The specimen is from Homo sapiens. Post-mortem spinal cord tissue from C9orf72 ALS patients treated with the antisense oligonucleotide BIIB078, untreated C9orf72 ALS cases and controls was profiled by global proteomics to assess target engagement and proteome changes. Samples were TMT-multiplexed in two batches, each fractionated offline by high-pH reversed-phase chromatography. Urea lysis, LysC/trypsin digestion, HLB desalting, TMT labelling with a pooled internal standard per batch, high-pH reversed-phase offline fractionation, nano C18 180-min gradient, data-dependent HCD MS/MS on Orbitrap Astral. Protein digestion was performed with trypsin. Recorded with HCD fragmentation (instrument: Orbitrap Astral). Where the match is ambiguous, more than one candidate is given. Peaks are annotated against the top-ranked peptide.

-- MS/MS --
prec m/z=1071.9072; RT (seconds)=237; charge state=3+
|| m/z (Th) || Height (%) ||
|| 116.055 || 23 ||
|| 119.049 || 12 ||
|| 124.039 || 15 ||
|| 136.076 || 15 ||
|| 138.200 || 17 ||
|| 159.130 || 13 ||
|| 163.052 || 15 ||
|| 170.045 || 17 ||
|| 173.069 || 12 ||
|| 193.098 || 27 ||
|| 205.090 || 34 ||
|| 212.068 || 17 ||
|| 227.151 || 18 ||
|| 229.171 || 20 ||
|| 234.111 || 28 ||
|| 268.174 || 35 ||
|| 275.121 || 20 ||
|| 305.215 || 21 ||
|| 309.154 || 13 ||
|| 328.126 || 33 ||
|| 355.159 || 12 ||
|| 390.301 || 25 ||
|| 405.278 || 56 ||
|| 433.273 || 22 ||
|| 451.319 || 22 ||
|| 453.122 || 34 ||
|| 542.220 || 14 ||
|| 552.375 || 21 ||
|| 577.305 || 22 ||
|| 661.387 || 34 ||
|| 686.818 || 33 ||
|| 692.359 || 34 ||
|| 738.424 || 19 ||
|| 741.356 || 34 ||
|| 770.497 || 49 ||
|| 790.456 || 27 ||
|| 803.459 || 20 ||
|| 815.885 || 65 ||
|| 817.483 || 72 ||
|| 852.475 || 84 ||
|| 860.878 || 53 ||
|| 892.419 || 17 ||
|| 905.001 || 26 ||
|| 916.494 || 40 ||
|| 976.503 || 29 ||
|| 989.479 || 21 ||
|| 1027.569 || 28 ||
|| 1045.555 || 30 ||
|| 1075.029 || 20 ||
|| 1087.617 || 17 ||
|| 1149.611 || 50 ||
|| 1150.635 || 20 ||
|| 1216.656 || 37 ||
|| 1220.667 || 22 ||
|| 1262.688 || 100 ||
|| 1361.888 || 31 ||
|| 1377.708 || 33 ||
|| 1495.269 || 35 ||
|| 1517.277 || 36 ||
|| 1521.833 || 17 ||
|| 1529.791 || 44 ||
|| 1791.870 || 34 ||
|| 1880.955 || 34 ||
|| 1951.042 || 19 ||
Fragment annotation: y(2)-NH3++ 268.174, intact tag 305.215, a(1) 405.278, b(1) 433.273, y(1) 451.319, y(2) 552.375, y(4) 738.424, int K(tmtpro)EDL 790.456, b(5) 803.459, y(5) 852.475, b(12)++ 976.503, b(7)-H2O 1027.569, b(7) 1045.555, y(8) 1149.611, y(9) 1262.688, y(10) 1377.708
Ranked matches:
  (tmtpro)-QAEVANQETK(tmtpro)EDLPAENGETK(tmtpro): 99%
Modifications: a TMTpro tag on the N-terminus, a TMTpro tag on K10 and a TMTpro tag on K21
Molecular formula: C118[13C]21H228N30[15N]6O49
Calculated mass: 3212.6983 Da
Bonds covered: 10 of 20
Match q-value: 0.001
Observed mass: 3212.700 Da
Order not shown by the fragments: A2-A5, N6-Q7, E8-E11, P14-E16, G18-E19